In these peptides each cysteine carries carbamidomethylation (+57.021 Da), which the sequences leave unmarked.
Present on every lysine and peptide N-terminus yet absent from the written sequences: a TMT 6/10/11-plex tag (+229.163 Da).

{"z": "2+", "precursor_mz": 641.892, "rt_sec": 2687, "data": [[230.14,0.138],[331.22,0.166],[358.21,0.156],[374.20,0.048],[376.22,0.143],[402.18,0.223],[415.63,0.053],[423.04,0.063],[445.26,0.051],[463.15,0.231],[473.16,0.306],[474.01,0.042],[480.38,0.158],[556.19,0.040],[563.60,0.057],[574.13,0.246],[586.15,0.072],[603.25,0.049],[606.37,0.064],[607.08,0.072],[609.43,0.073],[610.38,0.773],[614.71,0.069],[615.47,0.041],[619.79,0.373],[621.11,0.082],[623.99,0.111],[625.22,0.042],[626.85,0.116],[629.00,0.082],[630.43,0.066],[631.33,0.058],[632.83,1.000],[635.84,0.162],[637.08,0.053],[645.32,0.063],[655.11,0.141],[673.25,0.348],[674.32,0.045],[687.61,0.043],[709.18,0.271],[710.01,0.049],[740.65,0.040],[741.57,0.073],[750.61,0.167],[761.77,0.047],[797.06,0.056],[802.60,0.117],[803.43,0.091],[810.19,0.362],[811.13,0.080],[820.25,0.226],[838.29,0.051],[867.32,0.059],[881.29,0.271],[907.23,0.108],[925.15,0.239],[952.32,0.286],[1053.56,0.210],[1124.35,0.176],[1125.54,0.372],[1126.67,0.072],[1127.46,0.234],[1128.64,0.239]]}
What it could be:
#1 TAATVFSK 99%
PTMs: only the fixed ones; Theoretical neutral mass: 1281.7698 Da; Matched intensity: 56%; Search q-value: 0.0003; Organism: Mus musculus; Order not fixed by the main ion series: none
Annotated peaks:
m/z 376.22: y1
m/z 463.15: y2
m/z 610.38: y3
m/z 709.18: y4
m/z 810.19: y5
m/z 881.29: y6
m/z 952.32: y7
m/z 331.22: b1
m/z 402.18: b2
m/z 473.16: b3
m/z 574.13: b4
m/z 673.25: b5
m/z 820.25: b6
m/z 907.23: b7
m/z 358.21: y1-H2O
m/z 556.19: b4-H2O
m/z 655.11: b5-H2O
m/z 374.20: a2
m/z 645.32: a5
m/z 632.83: precursor-H2O 2+
m/z 474.01: b3 M+1
m/z 674.32: b5 M+1
m/z 710.01: y4 M+1
m/z 811.13: y5 M+1

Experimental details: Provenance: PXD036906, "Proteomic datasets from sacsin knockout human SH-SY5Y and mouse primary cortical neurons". Sample origin: Mus musculus. The study asks how loss of sacsin, the protein mutated in the inherited cerebellar ataxia ARSACS, causes cellular deficits. Sacsin knockout and wild type human SH-SY5Y cells and mouse primary cortical neurons were profiled by proteome, phosphoproteome, kinome and surfaceome analyses. The single run here is a TMT-multiplexed primary neuron proteome search result that combines both genotypes. The protease used was trypsin. Fragmented using CID. Fragment tolerance: 0.5 m/z.